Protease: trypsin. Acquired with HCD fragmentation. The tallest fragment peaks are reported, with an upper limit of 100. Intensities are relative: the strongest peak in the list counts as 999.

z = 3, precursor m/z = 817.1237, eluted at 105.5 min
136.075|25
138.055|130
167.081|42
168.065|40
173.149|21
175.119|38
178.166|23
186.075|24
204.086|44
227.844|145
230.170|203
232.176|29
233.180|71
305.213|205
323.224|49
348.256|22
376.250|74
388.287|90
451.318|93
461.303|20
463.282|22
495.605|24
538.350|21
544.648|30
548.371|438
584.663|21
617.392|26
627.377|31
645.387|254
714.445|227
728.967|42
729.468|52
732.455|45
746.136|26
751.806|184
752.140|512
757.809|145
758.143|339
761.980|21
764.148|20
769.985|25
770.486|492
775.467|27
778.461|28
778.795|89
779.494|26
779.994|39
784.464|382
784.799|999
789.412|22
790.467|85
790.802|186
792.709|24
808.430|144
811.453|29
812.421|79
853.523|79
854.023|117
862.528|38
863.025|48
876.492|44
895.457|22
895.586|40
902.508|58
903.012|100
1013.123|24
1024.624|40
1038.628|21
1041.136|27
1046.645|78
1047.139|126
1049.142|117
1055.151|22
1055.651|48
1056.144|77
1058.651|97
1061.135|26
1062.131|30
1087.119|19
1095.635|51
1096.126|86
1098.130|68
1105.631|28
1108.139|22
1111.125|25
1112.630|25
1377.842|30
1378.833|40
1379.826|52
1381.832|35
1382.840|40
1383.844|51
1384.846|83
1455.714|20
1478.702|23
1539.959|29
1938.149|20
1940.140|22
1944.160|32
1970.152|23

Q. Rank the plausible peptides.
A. (tmtpro)-ASK(tmtpro)EK(tmtpro)T(ph)PS(ph)PK(tmtpro), confident, 99%

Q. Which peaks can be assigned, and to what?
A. 784.799: prec-H3PO4^3 iso1; 770.486: b6-H3PO4^2; 548.371: y2; 784.464: prec-H3PO4^3; 714.445: y4-H3PO4; 305.213: intact tag; 903.012: b8-H3PO4^2 iso1; 451.318: y1; 812.421: y4; 376.250: b1; 902.508: b8-H3PO4^2; 729.468: b5^2 iso1; 728.967: b5^2; 895.586: b3; 1024.624: b4; 811.453: prec-NH3^3; 1539.959: b6-H3PO4; 617.392: y3-H3PO4; 348.256: a1; 463.282: b2; 895.457: y5-H3PO4

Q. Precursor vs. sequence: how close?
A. -1.8 ppm, based on a calculated m/z of 817.1252.

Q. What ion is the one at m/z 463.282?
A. The annotation at m/z 463.282 is b2, which stands for the first 2 residues (AS), charge 1+.

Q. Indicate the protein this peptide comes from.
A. Nuclear ubiquitous casein and cyclin-dependent kinase substrate 1 (NUCKS1, Q9H1E3), residues 197 to 206.